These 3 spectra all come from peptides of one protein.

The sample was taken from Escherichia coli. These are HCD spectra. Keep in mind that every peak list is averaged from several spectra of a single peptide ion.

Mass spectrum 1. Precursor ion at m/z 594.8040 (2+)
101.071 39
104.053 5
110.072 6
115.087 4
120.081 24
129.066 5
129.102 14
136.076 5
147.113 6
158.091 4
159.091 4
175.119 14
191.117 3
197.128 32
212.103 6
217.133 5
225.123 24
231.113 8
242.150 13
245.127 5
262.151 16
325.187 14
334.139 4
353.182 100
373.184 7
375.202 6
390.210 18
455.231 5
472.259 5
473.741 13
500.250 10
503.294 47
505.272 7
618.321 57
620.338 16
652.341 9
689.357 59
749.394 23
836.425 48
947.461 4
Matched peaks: 175.119 [y1], 262.151 [y2], 390.210 [y3], 503.294 [y4], 618.321 [y5], 689.357 [y6], 836.425 [y7], 225.123 [b2], 353.182 [b3], 500.250 [b4], 158.091 [y1-NH3], 245.127 [y2-NH3], 373.184 [y3-NH3], 947.461 [y8-NH3], 473.741 [y8-H2O^2], 197.128 [a2], 325.187 [a3], 472.259 [a4], 242.150 [int LQ], 334.139 [int FAD], 101.071 [imm(Q)], 120.081 [imm(F)]
Putative peptide: E[Glu->pyro-Glu]LQFADLQSR
Conf.: very high, 99%

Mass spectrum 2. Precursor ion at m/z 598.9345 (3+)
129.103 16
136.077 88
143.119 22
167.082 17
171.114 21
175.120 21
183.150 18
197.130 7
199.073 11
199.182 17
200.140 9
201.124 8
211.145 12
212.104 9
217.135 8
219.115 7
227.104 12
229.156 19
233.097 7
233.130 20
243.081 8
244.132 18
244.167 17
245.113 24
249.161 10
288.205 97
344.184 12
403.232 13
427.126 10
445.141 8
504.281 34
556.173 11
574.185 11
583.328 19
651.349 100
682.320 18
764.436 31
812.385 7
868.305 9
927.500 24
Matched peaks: 175.120 [y1], 288.205 [y2], 403.232 [y3], 504.281 [y4], 651.349 [y5], 764.436 [y6], 927.500 [y7], 868.305 [b7], 244.132 [y4-NH3^2], 243.081 [b2-H2O], 445.141 [b4-H2O], 574.185 [b5-H2O], 233.097 [a2], 136.077 [imm(Y)]
Putative peptide: EMDSEFEYLFTDLR
Conf.: very high, 99%

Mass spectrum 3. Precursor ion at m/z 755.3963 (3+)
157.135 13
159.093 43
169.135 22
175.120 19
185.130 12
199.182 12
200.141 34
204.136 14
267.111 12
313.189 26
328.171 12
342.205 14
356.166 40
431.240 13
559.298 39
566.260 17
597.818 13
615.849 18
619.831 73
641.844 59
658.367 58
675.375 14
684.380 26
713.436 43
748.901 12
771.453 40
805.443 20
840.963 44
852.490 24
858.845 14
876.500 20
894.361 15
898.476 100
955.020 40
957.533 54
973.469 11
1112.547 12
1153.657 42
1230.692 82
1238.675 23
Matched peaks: 175.120 [y1], 713.436 [y6], 876.500 [y7], 1230.692 [y10], 615.849 [y10^2], 684.380 [y11^2], 748.901 [y12^2], 805.443 [y13^2], 840.963 [y14^2], 898.476 [y15^2], 955.020 [y16^2], 356.166 [b3], 675.375 [y11-H2O^2], 328.171 [a3], 157.135 [int AI-CO], 185.130 [int AI], 267.111 [int EH], 342.205 [int LLD]
Putative peptide: E[Glu->pyro-Glu]MLLDAIEHPEKYPNLTIR
Conf.: very high, 99%

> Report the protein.
PFL-like enzyme TdcE (tdcE, P42632).

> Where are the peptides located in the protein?
EMDSEFEYLFTDLR (133-146), ELQFADLQSR (202-211), EMLLDAIEHPEKYPNLTIR (718-736).

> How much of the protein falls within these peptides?
Sequence coverage: 43/764 residues, 6%.